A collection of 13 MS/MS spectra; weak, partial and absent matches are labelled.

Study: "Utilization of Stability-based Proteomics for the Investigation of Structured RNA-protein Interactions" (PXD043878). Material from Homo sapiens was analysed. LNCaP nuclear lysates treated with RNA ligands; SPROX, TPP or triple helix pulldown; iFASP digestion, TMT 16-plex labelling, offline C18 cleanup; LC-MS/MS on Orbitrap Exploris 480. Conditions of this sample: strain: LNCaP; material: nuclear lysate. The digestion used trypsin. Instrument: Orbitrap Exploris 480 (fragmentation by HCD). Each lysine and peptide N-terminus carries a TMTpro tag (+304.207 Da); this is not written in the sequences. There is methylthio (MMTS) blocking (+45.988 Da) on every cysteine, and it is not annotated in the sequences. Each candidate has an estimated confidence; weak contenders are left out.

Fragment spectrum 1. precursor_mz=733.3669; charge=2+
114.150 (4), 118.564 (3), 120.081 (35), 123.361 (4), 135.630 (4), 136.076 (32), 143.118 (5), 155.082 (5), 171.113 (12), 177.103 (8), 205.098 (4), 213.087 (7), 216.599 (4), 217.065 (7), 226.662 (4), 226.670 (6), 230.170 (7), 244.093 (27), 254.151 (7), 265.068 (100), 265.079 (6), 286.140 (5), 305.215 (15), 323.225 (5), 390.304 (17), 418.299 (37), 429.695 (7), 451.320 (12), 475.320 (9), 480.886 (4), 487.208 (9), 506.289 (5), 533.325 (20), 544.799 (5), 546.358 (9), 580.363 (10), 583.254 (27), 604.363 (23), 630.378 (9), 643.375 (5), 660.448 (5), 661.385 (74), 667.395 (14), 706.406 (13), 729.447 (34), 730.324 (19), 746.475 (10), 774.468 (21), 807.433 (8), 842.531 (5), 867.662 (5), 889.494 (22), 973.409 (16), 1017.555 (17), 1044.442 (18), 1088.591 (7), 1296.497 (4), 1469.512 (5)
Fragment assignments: 143.118 is internal GL-CO; 171.113 is internal GL; 244.093 is internal DQ; 265.068 is y2; 286.140 is internal GLD; 305.215 is whole tag; 390.304 is a1; 418.299 is b1; 475.320 is b2; 604.363 is b3; 643.375 is b4-H2O; 661.385 is b4; 746.475 is a5; 774.468 is b5; 889.494 is b6; 973.409 is y9-H2O; 1017.555 is b7; 1088.591 is b8
Putative peptide: IGEGLDQALPC 99%
PTMs: only the fixed ones | Bond coverage: 9 of 10 | Species: Homo sapiens

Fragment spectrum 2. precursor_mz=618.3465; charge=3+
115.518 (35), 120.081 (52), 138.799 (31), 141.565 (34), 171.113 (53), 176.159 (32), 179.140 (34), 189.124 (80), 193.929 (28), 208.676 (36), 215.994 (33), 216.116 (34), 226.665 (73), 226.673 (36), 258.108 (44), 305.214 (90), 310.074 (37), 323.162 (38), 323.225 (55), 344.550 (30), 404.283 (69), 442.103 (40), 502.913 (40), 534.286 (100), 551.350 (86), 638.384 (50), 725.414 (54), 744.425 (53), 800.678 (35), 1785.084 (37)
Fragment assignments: 120.081 is Imm-F; 171.113 is y2-H2O; 189.124 is y2; 305.214 is whole tag; 404.283 is b1; 551.350 is b2; 638.384 is b3; 725.414 is b4
Putative peptide: VFSSSQGVEQVVLGL 85%
PTMs: only the fixed ones | Bond coverage: 5 of 14 | Species: Homo sapiens

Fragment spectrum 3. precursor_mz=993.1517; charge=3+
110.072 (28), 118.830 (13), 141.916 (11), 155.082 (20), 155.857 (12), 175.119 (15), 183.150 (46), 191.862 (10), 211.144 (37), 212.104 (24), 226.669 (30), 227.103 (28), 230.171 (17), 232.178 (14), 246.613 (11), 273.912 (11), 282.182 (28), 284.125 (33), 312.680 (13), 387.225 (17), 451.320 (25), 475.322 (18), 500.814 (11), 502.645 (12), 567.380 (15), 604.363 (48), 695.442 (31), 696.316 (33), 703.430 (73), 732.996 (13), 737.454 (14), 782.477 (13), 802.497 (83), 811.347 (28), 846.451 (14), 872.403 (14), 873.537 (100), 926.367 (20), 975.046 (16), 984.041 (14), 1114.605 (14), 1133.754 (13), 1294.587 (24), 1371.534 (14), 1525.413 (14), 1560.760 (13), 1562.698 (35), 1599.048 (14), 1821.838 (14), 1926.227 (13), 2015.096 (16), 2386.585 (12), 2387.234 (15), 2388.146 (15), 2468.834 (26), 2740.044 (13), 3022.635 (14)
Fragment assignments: 175.119 is y1; 212.104 is internal PGG; 284.125 is internal PEG; 475.322 is b2; 604.363 is b3; 696.316 is y6; 703.430 is b4; 802.497 is b5; 811.347 is y7; 873.537 is b6; 926.367 is y8; 1294.587 is y12; 1562.698 is y16; 1821.838 is y19
Putative peptide: GLEVVAPEGTSAPGGGPGTLDDSATICR 90%
PTMs: only the fixed ones | Bond coverage: 12 of 27 | Species: Homo sapiens

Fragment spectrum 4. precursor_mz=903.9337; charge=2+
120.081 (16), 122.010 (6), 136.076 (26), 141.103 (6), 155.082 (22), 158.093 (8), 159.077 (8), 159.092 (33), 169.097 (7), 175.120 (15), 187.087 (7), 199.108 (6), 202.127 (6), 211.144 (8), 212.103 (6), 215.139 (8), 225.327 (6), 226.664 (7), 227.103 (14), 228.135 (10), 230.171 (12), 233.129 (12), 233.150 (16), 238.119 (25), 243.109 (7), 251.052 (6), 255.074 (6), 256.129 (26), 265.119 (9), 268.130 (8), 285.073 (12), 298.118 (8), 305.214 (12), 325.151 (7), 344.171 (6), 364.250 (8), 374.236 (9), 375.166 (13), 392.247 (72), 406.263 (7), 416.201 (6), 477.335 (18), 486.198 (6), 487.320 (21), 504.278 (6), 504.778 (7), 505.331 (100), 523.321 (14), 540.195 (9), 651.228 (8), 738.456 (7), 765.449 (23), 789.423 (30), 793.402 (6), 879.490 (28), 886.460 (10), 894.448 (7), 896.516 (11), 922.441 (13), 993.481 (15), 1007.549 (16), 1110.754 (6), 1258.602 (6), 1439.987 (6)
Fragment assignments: 136.076 is Imm-Y; 215.139 is y2-H2O; 233.150 is y2; 238.119 is internal PGT-H2O; 256.129 is internal PGT; 305.214 is whole tag; 364.250 is a1; 375.166 is internal PYN; 392.247 is b1; 477.335 is a2; 487.320 is b2-H2O; 505.331 is b2; 765.449 is b4; 879.490 is b5; 1007.549 is b6
Putative peptide: SLPYNQPGTCYTL 99%
PTMs: only the fixed ones | Bond coverage: 6 of 12 | Species: Homo sapiens

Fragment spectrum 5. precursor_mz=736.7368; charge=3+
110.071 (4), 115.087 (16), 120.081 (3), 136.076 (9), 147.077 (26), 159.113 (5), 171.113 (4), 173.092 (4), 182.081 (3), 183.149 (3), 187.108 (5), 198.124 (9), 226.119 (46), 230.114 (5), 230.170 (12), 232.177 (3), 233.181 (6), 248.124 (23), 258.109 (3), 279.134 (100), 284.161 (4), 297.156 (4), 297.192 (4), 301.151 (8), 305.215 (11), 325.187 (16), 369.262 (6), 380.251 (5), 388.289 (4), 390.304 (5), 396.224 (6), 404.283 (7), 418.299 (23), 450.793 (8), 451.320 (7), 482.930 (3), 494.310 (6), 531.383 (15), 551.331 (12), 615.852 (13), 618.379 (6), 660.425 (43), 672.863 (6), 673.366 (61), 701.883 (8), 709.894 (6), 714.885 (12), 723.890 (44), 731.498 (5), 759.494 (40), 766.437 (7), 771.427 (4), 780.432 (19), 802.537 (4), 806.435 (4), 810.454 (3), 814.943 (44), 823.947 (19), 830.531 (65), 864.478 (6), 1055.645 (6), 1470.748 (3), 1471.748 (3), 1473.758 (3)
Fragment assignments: 136.076 is Imm-Y; 159.113 is internal SV-CO; 171.113 is internal VA; 182.081 is y1; 187.108 is internal SV; 279.134 is y2; 305.215 is whole tag; 369.262 is b1++; 450.793 is b2++; 494.310 is b3++; 551.331 is b4++; 615.852 is b5++; 673.366 is b6++; 714.885 is b7-H2O++; 723.890 is b7++; 771.427 is b8-H2O++; 780.432 is b8++; 814.943 is b9-H2O++; 823.947 is b9++; 864.478 is b10-H2O++
Putative peptide: KYSNEDTLSVALPY 99%
PTMs: only the fixed ones | Bond coverage: 11 of 13 | Species: Homo sapiens

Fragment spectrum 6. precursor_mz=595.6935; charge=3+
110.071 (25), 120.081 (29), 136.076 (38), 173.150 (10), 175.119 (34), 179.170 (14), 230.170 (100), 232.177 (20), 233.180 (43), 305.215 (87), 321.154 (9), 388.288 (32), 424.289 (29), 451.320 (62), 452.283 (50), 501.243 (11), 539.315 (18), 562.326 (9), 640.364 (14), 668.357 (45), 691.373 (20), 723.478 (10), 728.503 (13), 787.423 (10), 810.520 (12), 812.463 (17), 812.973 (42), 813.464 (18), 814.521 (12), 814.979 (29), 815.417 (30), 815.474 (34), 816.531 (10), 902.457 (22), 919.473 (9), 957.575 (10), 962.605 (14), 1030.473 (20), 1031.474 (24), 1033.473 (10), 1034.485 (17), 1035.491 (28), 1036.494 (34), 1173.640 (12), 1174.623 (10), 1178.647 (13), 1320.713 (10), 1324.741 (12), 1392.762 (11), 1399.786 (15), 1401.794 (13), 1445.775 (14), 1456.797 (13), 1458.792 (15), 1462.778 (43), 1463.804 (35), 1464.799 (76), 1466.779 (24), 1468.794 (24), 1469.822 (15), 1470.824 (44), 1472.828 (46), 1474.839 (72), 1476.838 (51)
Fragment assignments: 120.081 is Imm-F; 305.215 is whole tag; 424.289 is a1; 451.320 is y1; 452.283 is b1; 539.315 is b2; 640.364 is a3; 668.357 is b3; 902.457 is b5
Putative peptide: FSEFSKK 90%
PTMs: only the fixed ones | Bond coverage: 5 of 6 | Species: Homo sapiens

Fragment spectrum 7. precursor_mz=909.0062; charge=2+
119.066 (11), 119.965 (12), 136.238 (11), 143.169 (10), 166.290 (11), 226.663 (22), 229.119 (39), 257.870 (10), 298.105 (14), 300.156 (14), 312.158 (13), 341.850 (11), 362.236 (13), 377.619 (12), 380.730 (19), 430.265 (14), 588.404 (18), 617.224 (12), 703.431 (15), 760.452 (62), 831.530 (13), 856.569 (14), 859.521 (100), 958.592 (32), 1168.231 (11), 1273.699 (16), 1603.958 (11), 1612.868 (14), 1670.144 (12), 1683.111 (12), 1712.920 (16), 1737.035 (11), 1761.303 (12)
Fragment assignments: 229.119 is internal ID; 300.156 is internal VEA; 362.236 is b1; 588.404 is b3; 703.431 is b4; 760.452 is b5; 831.530 is a6; 859.521 is b6; 958.592 is b7; 1273.699 is b10
Putative peptide: GLIDGVVEADLVEAL 99%
PTMs: only the fixed ones | Bond coverage: 7 of 14 | Species: Homo sapiens

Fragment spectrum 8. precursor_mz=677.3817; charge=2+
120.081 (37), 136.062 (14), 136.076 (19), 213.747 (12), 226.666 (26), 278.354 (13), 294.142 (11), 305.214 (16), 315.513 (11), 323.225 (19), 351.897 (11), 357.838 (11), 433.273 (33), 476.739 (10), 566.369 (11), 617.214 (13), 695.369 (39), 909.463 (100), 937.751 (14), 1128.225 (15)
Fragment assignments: 120.081 is Imm-F; 305.214 is whole tag; 433.273 is b1; 695.369 is b3; 909.463 is b5
Putative peptide: QFDVDILIS 25%

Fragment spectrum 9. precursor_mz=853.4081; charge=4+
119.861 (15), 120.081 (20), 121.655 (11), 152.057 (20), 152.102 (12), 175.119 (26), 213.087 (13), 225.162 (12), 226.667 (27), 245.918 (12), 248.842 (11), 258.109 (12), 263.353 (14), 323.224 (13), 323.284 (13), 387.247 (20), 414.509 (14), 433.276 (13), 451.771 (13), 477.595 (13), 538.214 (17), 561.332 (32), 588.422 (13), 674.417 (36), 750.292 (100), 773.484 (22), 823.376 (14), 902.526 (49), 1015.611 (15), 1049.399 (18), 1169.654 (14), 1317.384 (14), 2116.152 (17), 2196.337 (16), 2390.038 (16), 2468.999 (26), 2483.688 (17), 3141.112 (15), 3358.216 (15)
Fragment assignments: 120.081 is Imm-F; 175.119 is y1; 213.087 is internal DP; 258.109 is internal EQ; 433.276 is b1; 538.214 is y4; 561.332 is b2; 674.417 is b3; 750.292 is y6; 773.484 is b4; 902.526 is b5; 1015.611 is b6; 1049.399 is y9
Putative peptide: QQLVELVAEQADLEQTFNPSDPDCVDR at M+1 85%
PTMs: only the fixed ones | Bond coverage: 10 of 26 | Species: Homo sapiens

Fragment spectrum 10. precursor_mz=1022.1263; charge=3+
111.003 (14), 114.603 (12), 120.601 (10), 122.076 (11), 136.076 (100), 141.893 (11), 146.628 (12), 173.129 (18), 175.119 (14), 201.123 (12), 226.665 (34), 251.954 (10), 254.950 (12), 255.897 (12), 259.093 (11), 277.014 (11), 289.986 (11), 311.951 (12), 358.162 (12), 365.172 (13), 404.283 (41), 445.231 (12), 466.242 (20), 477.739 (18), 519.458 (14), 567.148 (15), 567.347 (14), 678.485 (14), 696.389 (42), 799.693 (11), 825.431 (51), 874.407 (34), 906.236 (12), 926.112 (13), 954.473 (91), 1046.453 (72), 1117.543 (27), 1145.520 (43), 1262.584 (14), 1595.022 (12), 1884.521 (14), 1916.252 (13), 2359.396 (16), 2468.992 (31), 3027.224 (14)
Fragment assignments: 136.076 is Imm-Y; 173.129 is internal SL-CO; 175.119 is y1; 201.123 is internal SL; 259.093 is internal EE; 358.162 is internal LED; 404.283 is b1; 466.242 is y3; 567.347 is b2; 696.389 is b3; 825.431 is b4; 874.407 is y7; 954.473 is b5; 1046.453 is y9; 1117.543 is b6; 1145.520 is y10
Putative peptide: VYEEEYGSSLEDDVVGDTSGYYQR 90%
PTMs: only the fixed ones | Bond coverage: 11 of 23 | Species: Homo sapiens

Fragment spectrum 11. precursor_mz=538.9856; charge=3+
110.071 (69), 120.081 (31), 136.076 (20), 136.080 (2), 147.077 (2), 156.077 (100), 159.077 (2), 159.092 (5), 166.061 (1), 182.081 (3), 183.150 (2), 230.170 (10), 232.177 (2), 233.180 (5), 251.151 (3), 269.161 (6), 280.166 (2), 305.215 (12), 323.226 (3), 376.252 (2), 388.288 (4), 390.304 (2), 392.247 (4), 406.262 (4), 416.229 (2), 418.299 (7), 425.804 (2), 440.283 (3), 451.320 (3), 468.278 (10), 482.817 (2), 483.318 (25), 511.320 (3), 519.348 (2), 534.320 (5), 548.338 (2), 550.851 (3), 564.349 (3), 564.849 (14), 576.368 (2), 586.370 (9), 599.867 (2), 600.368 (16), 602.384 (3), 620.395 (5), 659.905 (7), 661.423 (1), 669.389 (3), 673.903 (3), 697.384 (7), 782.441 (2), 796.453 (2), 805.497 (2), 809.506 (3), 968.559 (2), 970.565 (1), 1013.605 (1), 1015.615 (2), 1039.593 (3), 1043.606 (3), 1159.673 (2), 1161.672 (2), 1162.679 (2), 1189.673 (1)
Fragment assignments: 110.071 is Imm-H; 120.081 is Imm-F; 136.076 is Imm-Y; 156.077 is y1; 251.151 is y2-H2O; 269.161 is y2; 305.215 is whole tag; 390.304 is a1; 416.229 is y3; 418.299 is b1; 425.804 is b2++; 483.318 is b3++; 548.338 is internal KD; 564.849 is b4++; 600.368 is b5++; 673.903 is b6++; 782.441 is internal KDYA
Putative peptide: LKDYAFIH 99%
PTMs: only the fixed ones | Bond coverage: 7 of 7 | Species: Homo sapiens

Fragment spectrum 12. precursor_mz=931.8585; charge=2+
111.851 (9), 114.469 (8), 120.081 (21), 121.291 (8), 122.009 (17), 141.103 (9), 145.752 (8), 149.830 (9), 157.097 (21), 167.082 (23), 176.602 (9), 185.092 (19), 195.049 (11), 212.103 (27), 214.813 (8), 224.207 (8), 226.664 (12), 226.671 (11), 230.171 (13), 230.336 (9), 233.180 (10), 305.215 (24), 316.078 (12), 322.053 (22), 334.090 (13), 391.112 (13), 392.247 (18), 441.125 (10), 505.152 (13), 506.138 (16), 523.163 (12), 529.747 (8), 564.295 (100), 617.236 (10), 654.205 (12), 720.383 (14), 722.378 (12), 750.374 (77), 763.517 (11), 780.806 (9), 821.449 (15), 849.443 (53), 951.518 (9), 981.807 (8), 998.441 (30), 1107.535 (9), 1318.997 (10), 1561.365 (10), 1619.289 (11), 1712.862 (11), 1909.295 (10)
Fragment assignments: 305.215 is whole tag; 316.078 is internal PSC-H2O; 334.090 is internal PSC; 391.112 is internal PSCG; 392.247 is b1; 505.152 is internal PSCGN; 564.295 is b3; 654.205 is y6; 722.378 is a4; 750.374 is b4; 821.449 is a5; 849.443 is b5; 998.441 is b6
Putative peptide: SGDWVCPNPSCGNM 75%

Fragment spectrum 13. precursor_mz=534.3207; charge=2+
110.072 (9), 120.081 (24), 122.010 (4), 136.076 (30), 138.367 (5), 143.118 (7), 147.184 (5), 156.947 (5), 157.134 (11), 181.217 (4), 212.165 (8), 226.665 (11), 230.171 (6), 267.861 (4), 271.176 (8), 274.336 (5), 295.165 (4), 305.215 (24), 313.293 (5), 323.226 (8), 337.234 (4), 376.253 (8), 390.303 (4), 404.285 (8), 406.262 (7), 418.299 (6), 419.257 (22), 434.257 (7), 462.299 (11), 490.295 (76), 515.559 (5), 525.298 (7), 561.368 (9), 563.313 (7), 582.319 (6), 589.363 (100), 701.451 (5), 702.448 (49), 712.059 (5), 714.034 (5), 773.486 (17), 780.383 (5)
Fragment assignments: 136.076 is Imm-Y; 295.165 is y2; 305.215 is whole tag; 419.257 is b1; 462.299 is a2; 490.295 is b2; 561.368 is a3; 589.363 is b3; 702.448 is b4; 773.486 is b5
Putative peptide: NAVLAIY 90%
PTMs: only the fixed ones | Bond coverage: 5 of 6 | Species: Homo sapiens